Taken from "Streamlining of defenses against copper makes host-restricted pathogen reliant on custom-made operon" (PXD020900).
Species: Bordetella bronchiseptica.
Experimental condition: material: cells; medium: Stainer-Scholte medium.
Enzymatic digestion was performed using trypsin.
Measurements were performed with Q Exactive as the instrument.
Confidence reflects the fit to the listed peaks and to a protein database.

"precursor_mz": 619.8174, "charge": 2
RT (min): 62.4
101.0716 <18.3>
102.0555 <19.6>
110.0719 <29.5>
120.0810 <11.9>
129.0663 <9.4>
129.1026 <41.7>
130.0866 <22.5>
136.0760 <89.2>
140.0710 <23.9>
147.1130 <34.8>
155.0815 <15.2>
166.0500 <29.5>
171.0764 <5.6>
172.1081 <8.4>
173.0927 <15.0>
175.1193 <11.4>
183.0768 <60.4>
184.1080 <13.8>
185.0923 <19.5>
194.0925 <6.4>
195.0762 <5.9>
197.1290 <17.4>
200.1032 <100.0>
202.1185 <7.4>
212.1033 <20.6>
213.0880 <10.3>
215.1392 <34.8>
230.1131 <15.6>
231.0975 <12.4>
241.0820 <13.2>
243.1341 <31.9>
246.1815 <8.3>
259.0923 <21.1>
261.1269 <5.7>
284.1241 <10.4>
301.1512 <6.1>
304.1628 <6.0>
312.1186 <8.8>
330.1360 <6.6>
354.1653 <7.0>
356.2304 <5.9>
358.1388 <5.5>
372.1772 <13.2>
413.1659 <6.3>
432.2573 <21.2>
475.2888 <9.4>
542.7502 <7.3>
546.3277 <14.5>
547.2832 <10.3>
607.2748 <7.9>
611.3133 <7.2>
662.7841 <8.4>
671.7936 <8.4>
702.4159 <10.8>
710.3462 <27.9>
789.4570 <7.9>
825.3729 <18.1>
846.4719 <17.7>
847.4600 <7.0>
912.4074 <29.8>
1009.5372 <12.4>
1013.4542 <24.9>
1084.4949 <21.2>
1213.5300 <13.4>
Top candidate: QTYGSGVATQVK
Probability: 90%
Modifications: none
Elemental formula: C53H87N15O19
Calculated monoisotopic mass: 1237.6303 Da
Precursor error: -8.1 ppm
Backbone bonds with an ion: 8 of 11
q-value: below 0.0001
From protein: Leucine-specific-binding protein LivK (L490_2724, A0ABR4RJF3)
Organism: Bordetella bronchiseptica
Precursor neutral mass: 1237.620 Da
Ion assignments:
136.0760 → Y immonium
129.1026 → y1-H2O
147.1130 → y1
130.0866 → y1-NH3
212.1033 → b2-H2O
101.0716 → a1
846.4719 → y9
230.1131 → b2
546.3277 → y5
1009.5372 → y10
702.4159 → y7
213.0880 → b2-NH3
547.2832 → y11-NH3²⁺
475.2888 → y4
246.1815 → y2
789.4570 → y8
202.1185 → a2
611.3133 → precursor-NH3²⁺
301.1512 → internal ATQ
356.2304 → y3-H2O